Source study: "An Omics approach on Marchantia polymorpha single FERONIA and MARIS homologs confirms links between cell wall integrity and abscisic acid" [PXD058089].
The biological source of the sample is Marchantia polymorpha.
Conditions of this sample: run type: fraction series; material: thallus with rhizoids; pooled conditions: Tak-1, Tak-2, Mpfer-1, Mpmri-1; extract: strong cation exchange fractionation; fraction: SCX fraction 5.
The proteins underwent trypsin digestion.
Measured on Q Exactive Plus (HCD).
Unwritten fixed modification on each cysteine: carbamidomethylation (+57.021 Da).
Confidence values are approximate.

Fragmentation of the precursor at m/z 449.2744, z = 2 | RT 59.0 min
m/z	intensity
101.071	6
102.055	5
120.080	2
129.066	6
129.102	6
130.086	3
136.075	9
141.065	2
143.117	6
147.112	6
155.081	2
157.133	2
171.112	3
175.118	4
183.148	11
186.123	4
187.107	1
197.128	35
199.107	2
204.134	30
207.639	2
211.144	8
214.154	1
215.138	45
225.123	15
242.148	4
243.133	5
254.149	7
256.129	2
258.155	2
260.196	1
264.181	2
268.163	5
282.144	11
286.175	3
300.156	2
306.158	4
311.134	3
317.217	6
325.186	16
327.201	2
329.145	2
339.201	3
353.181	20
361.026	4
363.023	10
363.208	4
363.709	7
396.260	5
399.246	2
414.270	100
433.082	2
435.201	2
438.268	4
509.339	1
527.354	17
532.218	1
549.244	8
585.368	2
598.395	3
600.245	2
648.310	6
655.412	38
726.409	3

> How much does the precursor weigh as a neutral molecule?
The calculation (m/z − 1.00728) × 2 returns 896.534 Da.

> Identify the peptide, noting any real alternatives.
1. ELGAIPIGK (prob. 99%)

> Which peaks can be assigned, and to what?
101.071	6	internal GA-CO
102.055	5	a1
120.080	2	unassigned
129.066	6	internal GA
129.102	6	y1-H2O
130.086	3	y1-NH3
136.075	9	unassigned
141.065	2	unassigned
143.117	6	internal LG-CO
147.112	6	y1
155.081	2	unassigned
157.133	2	unassigned
171.112	3	internal LG
175.118	4	unassigned
183.148	11	internal IP-CO
186.123	4	y2-H2O
187.107	1	y2-NH3
197.128	35	unassigned
199.107	2	unassigned
204.134	30	y2
207.639	2	y4++
211.144	8	internal IP
214.154	1	unassigned
215.138	45	a2
225.123	15	b2-H2O
242.148	4	internal LGA
243.133	5	b2
254.149	7	unassigned
256.129	2	unassigned
258.155	2	unassigned
260.196	1	unassigned
264.181	2	y5++
268.163	5	internal PIG
282.144	11	b3-H2O
286.175	3	unassigned
300.156	2	b3
306.158	4	unassigned
311.134	3	unassigned
317.217	6	y3
325.186	16	unassigned
327.201	2	unassigned
329.145	2	unassigned
339.201	3	internal GAIP
353.181	20	b4-H2O
361.026	4	unassigned
363.023	10	unassigned
363.208	4	unassigned
363.709	7	unassigned
396.260	5	y4-H2O
399.246	2	unassigned
414.270	100	y4
433.082	2	unassigned
435.201	2	unassigned
438.268	4	unassigned
509.339	1	unassigned
527.354	17	y5
532.218	1	unassigned
549.244	8	unassigned
585.368	2	unassigned
598.395	3	y6
600.245	2	unassigned
648.310	6	unassigned
655.412	38	y7
726.409	3	unassigned

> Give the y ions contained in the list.
y1, y2, y3, y4, y5, y6 and y7.

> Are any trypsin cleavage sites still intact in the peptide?
Missed sites: 0.

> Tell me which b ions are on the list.
b2 and b3.

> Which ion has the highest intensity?
Identity of m/z 414.270: y4 - the last 4 residues (PIGK), charge 1+.